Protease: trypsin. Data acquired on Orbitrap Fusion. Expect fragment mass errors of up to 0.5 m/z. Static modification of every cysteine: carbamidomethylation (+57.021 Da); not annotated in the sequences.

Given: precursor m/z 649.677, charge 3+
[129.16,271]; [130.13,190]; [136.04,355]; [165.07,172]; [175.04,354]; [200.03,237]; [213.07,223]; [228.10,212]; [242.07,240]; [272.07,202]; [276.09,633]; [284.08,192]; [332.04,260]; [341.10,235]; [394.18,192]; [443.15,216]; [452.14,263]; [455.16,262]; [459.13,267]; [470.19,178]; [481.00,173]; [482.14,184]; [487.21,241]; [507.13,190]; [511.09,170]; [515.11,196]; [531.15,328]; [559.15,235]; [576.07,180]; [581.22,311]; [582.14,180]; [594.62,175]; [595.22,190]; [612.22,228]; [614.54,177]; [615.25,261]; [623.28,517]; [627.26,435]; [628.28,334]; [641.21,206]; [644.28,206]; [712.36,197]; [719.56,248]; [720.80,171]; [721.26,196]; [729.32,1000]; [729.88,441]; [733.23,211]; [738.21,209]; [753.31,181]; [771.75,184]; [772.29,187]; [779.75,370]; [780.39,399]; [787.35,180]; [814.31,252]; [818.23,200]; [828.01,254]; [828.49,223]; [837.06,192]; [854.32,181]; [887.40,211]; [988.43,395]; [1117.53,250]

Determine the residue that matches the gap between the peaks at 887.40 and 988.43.
The distance between the peaks is 101.03, which fits the residue mass of threonine (T), 101.05.

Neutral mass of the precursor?
Neutral mass: 1946.009 Da; formula: (m/z − 1.00728) × 3.

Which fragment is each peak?
y1+ = 175.04; y5+ = 644.28; y7+ = 887.40; y8+ = 988.43; y9+ = 1117.53; y9++ = 559.15; y10++ = 623.28; y12++ = 729.32; y13++ = 780.39; b2+ = 276.09; y2-H2O+ = 272.07; y4+ or b9++ = 531.15

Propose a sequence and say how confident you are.
FQLTPDKETNEIKIDR, probability 99%

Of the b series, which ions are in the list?
b2.

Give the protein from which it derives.
SSS sodium solute transporter superfamily (Tery_3406, Q10Z17), residues 340 to 355.

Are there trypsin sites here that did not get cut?
Yes, 2: after K7 and K13.